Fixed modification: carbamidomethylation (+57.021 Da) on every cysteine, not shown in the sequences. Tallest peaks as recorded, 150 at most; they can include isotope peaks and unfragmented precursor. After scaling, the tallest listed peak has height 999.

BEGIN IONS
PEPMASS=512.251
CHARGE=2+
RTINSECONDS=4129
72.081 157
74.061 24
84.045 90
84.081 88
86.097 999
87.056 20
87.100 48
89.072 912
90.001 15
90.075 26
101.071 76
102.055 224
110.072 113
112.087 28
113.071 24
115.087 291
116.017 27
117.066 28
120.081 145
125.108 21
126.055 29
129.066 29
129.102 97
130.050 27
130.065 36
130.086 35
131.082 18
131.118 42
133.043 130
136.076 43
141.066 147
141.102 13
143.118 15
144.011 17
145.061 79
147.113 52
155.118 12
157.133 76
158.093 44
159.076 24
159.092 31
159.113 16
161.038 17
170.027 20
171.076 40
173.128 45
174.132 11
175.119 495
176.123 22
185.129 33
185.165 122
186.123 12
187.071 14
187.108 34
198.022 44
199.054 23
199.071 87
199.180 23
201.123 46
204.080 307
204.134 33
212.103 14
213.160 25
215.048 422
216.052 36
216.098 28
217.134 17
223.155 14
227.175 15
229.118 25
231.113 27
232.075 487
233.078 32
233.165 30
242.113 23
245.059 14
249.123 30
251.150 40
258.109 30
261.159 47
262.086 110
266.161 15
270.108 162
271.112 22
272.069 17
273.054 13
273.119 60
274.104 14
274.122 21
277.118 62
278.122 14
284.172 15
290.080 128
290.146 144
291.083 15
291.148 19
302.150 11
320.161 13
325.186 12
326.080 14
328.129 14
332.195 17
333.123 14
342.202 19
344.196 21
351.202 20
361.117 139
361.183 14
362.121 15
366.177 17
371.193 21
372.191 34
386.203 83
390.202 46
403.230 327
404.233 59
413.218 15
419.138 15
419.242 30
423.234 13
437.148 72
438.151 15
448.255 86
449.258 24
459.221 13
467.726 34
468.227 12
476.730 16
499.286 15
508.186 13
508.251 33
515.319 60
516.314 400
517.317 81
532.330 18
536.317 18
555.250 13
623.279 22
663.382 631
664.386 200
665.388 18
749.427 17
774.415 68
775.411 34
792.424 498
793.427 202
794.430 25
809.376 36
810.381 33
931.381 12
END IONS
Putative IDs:
#1 ACEFLLDR (prob. 0.99)
PTMs: only the fixed ones
Elemental formula: C44H70N12O14S
Calculated monoisotopic mass: 1022.4855 Da
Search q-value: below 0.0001
From protein: Terpene cyclase/mutase family member (lss, A0A8C4I6W1)
Location: 616-623
Observed mass: 1022.487 Da
Annotated peaks:
ion	m/z
imm E-H2O	84.045
imm L/I	86.097
imm L/I isotope	87.100
imm E	102.055
imm R-NH3	112.087
imm F	120.081
imm C(cam)	133.043
y1-NH3	158.093
y1	175.119
y1 isotope	176.123
int. LL-CO	199.180
int. LD-CO	201.123
a2	204.080
int. LL	227.175
int. LD	229.118
b2	232.075
b2 isotope	233.078
int. FL-CO	233.165
int. EF-CO	249.123
int. FL	261.159
int. CE-CO	262.086
int. CE-H2O	272.069
y2-NH3	273.119
y2-NH3 isotope	274.122
int. EF	277.118
int. EF isotope	278.122
int. CE	290.080
y2	290.146
int. CE isotope	291.083
y2 isotope	291.148
y5^2	332.195
a3	333.123
int. LLD	342.202
b3	361.117
b3 isotope	362.121
int. EFL-H2O	372.191
y3-NH3	386.203
int. EFL	390.202
y3	403.230
y3 isotope	404.233
int. CEF-H2O	419.138
int. CEF	437.148
int. CEF isotope	438.151
y7-H2O^2	467.726
y7-H2O^2 isotope	468.227
y7^2	476.730
y4-NH3	499.286
b4	508.186
y4	516.314
y4 isotope	517.317
y5	663.382
y5 isotope	664.386
y5 2nd isotope	665.388
y6-H2O	774.415
y6-H2O isotope	775.411
y6	792.424
y6 isotope	793.427
y6 2nd isotope	794.430
Likely co-fragmented peptide: VLSVDFGER, 2+, precursor 511.27. Ions: b2 213.160, y3 361.183, y4 508.251, y5 623.279, y7 809.376

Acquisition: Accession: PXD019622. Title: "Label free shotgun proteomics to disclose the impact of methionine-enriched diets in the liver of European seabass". In terms of species, the sample is from Dicentrarchus labrax. Sample details: material: liver; time: 85 days of feeding. Proteins were cut into peptides with trypsin. Measured on Q Exactive.